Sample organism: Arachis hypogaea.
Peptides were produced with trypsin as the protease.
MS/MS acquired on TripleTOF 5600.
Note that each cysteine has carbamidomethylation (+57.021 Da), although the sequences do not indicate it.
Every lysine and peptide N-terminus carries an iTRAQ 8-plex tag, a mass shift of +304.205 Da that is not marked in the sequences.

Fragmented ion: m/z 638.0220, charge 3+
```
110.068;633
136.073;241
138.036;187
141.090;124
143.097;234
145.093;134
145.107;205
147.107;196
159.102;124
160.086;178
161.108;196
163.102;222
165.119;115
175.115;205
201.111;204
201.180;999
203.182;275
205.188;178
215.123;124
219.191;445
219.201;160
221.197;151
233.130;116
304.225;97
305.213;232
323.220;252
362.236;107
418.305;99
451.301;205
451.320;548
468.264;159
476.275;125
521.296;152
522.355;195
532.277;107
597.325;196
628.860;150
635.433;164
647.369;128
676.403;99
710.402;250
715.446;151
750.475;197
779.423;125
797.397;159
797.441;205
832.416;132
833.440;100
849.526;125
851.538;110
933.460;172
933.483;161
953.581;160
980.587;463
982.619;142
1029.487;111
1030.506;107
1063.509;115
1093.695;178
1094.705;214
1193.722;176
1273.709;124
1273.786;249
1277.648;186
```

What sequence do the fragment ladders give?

A neutral mass of 1911.044 Da follows from the precursor at m/z 638.0220 with charge 3+.

Stepping through the y ions from the C-terminus, beginning from water plus a proton (19.018):
y1 451.320: +432.302 = K(+304.21)
y2 522.355: +71.035 = A
y3 635.433: +113.078 = L/I
y4 750.475: +115.042 = D
y5 849.526: +99.051 = V
Taking the last y ion from MH+ leaves 1062.53 = an unresolved gap

b-ion series, N-terminus onward, starting at 1.007 (a proton):
b2 597.325: +596.318 = perhaps E + Y, after taking off the terminal +304.21 (order unknown)
b3 710.402: +113.077 = L/I
b4 797.441: +87.039 = S
b(n) 1277.648: +480.207 = an unresolved gap
Interval from the last b ion to the full peptide (MH+ less H2O): 616.39 = an unresolved gap

Given the precursor mass, the b ion at 797.441 and the y ion at 849.526 break bonds that are 266.09 apart: perhaps E + H (order unknown)

Partial sequence: [596.318]LS[266.09]VDLAK. L is written for L/I.

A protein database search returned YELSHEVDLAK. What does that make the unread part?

(itraq8)-YE weighs 596.311, for the gap of 596.318.
HE weighs 266.102, for the gap of 266.09.
Calculated mass 1911.056 Da; observed 1911.044 Da.

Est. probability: 0.99
Fragment assignments: 110.068 is imm. H, 136.073 is imm. Y, 305.213 is tag ion, 451.320 is y1, 522.355 is y2, 532.277 is b6++, 597.325 is b2, 635.433 is y3, 710.402 is b3, 750.475 is y4, 779.423 is b4-H2O, 797.441 is b4, 849.526 is y5, 1277.648 is b8